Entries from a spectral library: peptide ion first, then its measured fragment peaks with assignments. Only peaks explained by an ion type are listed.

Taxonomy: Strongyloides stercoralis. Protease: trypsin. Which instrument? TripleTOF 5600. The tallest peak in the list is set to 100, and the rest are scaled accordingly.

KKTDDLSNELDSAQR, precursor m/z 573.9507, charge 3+
<peaks>
129.101   34% [b2(2+)]
374.220   32% [y3]
461.238   70% [y4]
576.266   100% [y5]
689.370   36% [y6]
701.378   29% [b6]
818.404   38% [y7]
885.448   36% [b8-NH3]
1031.515   97% [b9]
</peaks>
Probability: 0.90

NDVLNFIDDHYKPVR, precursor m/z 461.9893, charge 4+
<peaks>
110.071   5% [immonium H]
120.080   24% [immonium F]
175.118   5% [y1]
230.078   20% [b2]
253.092   5% [internal DH]
329.146   29% [b3]
354.215   5% [y3-NH3]
368.120   14% [internal DDH]
371.244   29% [y3]
442.230   9% [b4]
499.333   24% [y4]
556.281   9% [b5]
662.401   30% [y5]
686.324   7% [b6-NH3]
703.336   17% [b6]
799.456   9% [y6]
914.479   14% [y7]
1011.519   18% [y8-H2O]
1029.521   100% [y8]
1142.603   55% [y9]
1289.673   28% [y10]
1386.692   7% [y11-NH3]
1403.724   30% [y11]
1516.810   6% [y12]
</peaks>
Probability: 0.99

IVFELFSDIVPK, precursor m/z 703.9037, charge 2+
<peaks>
120.080   11% [immonium F]
185.165   26% [a2]
213.161   26% [b2]
244.166   45% [y2]
249.123   10% [internal FE-CO]
277.119   21% [internal FE]
343.234   10% [y3]
360.227   8% [b3]
376.187   4% [internal VFE]
390.200   14% [internal FEL]
456.317   5% [y4]
463.219   9% [internal LFSD]
489.271   20% [b4]
602.364   8% [b5]
658.380   18% [y6]
805.446   49% [y7]
918.526   42% [y8]
951.468   8% [b8]
1047.584   16% [y9]
1163.650   7% [b10]
1194.644   100% [y10]
1293.694   5% [y11]
</peaks>
Probability: 0.99